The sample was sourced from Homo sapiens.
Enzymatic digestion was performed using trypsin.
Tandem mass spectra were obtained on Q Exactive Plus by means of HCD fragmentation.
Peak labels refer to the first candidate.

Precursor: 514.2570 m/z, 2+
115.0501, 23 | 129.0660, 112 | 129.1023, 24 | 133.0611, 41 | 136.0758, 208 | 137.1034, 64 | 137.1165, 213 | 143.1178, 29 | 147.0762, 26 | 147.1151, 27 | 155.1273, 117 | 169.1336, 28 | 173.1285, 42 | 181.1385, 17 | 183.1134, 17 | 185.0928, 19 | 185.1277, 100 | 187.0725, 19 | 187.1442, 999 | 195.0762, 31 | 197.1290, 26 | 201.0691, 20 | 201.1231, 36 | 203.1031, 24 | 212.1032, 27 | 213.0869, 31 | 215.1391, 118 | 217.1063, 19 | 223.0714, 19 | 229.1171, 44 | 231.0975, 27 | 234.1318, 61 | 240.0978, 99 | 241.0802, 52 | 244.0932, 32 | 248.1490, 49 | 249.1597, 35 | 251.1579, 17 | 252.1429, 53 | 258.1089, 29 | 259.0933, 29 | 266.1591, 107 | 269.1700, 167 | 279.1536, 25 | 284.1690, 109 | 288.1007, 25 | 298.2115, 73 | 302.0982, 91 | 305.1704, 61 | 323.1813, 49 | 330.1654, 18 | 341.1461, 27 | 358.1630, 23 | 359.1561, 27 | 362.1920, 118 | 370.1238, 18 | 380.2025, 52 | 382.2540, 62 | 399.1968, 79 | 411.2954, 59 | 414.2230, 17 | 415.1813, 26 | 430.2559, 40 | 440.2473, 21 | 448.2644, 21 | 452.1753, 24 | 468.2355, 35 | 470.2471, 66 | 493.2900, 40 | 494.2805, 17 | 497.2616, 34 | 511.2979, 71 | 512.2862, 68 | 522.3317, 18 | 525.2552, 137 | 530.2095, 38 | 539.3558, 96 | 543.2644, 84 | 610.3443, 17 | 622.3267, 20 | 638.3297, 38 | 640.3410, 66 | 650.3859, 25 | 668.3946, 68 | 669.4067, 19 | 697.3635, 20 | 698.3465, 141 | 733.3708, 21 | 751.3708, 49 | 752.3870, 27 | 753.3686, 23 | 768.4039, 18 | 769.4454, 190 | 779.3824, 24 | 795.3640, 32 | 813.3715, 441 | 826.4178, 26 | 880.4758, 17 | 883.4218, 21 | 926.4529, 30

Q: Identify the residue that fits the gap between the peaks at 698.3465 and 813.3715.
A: The gap comes to 115.0250. The residue that fits is aspartate (D), residue mass 115.0269.

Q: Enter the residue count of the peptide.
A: The peptide is 9 residues long.

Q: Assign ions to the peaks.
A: 155.1273 = y1; 284.1690 = y2; 399.1968 = y3; 512.2862 = y4; 698.3465 = y6; 813.3715 = y7; 926.4529 = y8; 215.1391 = b2; 330.1654 = b3; 137.1165 = y1-H2O; 266.1591 = y2-H2O; 795.3640 = y7-H2O; 197.1290 = b2-H2O; 187.1442 = a2; 302.0982 = internal DGE; 358.1630 = internal ELD; 415.1813 = internal LDGE

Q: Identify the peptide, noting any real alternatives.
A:
- TLDGELDEK(+8.01)	confident, 99%

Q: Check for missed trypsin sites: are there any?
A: None were missed.

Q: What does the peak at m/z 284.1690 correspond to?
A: The peak at m/z 284.1690 is y2: the last 2 residues (EK), charge 1+.